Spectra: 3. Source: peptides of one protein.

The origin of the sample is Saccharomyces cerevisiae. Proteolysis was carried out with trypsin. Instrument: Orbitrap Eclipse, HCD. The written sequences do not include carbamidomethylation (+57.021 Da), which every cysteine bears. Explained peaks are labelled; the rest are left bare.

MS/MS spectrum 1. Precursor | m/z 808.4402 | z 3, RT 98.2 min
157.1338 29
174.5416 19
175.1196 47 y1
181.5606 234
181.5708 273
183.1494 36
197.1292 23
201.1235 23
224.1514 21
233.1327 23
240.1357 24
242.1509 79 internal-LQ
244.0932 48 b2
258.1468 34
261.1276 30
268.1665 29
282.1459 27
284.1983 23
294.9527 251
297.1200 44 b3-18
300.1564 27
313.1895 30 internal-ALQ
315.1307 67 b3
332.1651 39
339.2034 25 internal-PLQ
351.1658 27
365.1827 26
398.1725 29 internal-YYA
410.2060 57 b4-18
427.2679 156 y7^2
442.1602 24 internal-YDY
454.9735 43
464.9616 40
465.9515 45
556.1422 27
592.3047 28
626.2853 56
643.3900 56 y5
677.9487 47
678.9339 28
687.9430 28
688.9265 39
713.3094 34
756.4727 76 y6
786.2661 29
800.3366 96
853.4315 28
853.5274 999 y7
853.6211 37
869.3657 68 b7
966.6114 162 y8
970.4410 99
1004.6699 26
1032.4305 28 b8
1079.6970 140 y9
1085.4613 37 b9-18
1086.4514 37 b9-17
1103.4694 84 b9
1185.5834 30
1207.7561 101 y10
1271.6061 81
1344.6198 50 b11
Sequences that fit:
  ENALYDYYALQLLPLQK(ac)AVR - very high, 99%

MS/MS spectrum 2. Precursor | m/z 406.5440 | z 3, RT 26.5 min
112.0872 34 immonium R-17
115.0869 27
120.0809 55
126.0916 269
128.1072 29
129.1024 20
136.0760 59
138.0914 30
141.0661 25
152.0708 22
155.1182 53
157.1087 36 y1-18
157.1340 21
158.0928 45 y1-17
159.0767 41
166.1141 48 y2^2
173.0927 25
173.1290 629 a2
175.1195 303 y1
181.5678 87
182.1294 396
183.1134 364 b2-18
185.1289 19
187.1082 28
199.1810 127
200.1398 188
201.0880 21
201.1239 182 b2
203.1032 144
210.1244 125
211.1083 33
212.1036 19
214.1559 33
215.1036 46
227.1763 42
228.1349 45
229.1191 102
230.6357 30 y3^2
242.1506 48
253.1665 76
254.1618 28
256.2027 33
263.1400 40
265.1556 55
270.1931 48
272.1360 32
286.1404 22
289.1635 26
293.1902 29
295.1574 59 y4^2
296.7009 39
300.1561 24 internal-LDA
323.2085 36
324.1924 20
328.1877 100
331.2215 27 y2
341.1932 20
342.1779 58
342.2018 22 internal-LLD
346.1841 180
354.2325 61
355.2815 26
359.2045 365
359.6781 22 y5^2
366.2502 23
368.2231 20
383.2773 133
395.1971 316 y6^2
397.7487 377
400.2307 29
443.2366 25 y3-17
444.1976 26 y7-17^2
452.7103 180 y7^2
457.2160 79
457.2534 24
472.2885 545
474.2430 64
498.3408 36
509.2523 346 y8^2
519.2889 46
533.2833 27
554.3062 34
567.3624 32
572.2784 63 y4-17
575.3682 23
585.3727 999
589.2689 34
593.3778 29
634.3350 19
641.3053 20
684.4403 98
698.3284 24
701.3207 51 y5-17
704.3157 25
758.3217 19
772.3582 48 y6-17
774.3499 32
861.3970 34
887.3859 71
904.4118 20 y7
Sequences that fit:
  SLLDAEEERR - very high, 99%

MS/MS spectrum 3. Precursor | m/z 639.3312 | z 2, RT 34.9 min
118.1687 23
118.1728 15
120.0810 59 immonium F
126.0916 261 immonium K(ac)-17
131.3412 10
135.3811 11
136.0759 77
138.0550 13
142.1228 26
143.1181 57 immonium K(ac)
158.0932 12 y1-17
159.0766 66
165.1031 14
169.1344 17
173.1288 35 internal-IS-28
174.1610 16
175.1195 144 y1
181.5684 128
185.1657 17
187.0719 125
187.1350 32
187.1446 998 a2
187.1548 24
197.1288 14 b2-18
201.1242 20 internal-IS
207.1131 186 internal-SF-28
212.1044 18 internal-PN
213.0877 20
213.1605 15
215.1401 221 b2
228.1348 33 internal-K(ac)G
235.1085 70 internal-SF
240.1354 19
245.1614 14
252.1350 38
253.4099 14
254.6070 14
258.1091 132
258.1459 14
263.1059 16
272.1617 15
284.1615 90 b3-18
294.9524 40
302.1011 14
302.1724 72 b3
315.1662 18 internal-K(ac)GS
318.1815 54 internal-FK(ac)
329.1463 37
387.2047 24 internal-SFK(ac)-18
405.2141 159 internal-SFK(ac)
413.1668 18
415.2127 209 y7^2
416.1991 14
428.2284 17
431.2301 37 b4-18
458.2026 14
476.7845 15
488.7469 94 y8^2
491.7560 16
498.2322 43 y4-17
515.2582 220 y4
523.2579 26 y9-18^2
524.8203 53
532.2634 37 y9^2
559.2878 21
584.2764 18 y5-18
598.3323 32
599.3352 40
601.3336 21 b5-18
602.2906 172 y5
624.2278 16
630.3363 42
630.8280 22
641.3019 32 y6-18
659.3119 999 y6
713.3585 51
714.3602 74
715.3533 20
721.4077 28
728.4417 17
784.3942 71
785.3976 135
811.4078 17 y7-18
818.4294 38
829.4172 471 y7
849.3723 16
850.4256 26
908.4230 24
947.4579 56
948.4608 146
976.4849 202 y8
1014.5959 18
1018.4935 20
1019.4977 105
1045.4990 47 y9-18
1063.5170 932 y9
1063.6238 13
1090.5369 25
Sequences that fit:
  TISFK(ac)GSPNER - very high, 99%

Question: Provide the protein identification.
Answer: Transcription regulatory protein SNF2 (SNF2, P22082).